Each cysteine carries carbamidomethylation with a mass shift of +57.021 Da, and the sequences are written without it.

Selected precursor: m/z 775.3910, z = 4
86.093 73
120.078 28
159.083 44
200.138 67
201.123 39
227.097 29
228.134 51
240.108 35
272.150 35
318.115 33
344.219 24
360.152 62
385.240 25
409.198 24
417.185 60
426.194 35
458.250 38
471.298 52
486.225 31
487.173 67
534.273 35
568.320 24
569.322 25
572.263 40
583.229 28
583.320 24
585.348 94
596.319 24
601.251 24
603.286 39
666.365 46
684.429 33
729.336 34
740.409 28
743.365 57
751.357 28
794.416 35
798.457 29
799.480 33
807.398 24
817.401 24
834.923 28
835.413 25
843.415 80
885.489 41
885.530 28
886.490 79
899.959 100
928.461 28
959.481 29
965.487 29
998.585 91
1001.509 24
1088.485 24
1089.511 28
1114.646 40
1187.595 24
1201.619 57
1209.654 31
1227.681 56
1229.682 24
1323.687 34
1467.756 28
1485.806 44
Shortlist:
* NIEEWGPFDLVIGGSPCNDLSNVNPARK (confidence 0.90)
Elemental formula: C135H208N38O44S
Bond coverage: 13 of 27
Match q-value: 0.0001
From protein: DNA (cytosine-5)-methyltransferase 3B (DNMT3B, Q9UBC3)
Location: 635-662
Taxon: Homo sapiens
Observed mass: 3097.535 Da
Fragment ions:
899.959,y17 2+
585.348,y5
998.585,y9
843.415,y16 2+
200.138,a2
1227.681,y11
471.298,y4
228.134,b2
885.489,y8
729.336,b6
684.429,y6
486.225,b4
1209.654,y11-H2O
798.457,y7
120.078,immonium F
1088.485,b9
568.320,y5-NH3

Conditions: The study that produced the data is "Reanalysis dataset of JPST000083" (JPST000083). The specimen is from Homo sapiens. Experimental condition: strain: 414C2 induced pluripotent stem cell line; material: cells. Proteolysis: trypsin. Acquisition was done on TripleTOF 5600.